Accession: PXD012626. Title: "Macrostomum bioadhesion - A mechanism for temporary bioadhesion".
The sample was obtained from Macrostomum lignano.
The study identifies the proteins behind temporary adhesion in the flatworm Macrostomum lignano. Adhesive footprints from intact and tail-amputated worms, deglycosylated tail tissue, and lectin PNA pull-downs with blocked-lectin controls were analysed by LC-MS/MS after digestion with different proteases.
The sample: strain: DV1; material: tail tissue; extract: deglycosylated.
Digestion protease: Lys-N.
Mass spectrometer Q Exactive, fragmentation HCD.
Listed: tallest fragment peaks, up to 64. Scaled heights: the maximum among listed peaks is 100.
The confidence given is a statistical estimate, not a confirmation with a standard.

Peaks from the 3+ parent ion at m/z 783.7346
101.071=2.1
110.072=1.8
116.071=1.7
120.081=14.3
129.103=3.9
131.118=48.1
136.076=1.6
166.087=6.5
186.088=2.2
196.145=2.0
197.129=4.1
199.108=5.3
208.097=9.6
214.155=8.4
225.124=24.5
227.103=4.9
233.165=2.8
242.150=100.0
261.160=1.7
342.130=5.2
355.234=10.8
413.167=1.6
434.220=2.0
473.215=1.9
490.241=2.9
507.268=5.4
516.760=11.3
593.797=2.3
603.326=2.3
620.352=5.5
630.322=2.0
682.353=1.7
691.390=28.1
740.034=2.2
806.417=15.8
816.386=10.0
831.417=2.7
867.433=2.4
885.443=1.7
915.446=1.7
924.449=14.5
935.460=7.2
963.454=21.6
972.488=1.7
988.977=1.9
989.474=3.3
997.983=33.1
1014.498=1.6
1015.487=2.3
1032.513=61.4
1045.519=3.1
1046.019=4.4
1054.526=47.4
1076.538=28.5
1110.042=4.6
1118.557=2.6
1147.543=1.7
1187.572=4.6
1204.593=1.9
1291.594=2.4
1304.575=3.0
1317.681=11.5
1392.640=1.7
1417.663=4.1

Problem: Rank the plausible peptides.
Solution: LQIFGERLTGSDPEDALRNAF
Est. probability: 0.99

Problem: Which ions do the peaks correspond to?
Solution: y1 (166.09); y4 (507.27); y5 (620.35); y6 (691.39); y7 (806.42); y8 (935.46); y9 (1032.51); y9(2+) (516.76); y10 (1147.54); y12 (1291.59); y13 (1392.64); y15(2+) (831.42); y17(2+) (924.45); y18(2+) (997.98); y19(2+) (1054.53); y20(2+) (1118.56); b2 (242.15); b3 (355.23); b12 (1317.68); y4-NH3 (490.24); y5-NH3 (603.33); y9-H2O (1014.50); y9-NH3 (1015.49); y17-H2O(2+) (915.45); y18-H2O(2+) (988.98); y18-NH3(2+) (989.47); y19-H2O(2+) (1045.52); y19-NH3(2+) (1046.02); y20-NH3(2+) (1110.04); b2-NH3 (225.12); a2 (214.16); int. NA (186.09); int. PE-CO (199.11); int. PE (227.10); int. IF-CO (233.17); int. IF (261.16); int. DPE (342.13); int. PEDA (413.17); int. PEDALR (682.35); imm(Q) (101.07); imm(F) (120.08)

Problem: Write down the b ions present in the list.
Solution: b2, b3 and b12.

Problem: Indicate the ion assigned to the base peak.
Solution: The m/z 242.150 peak is b2, meaning the first 2 residues (LQ), charge 1+.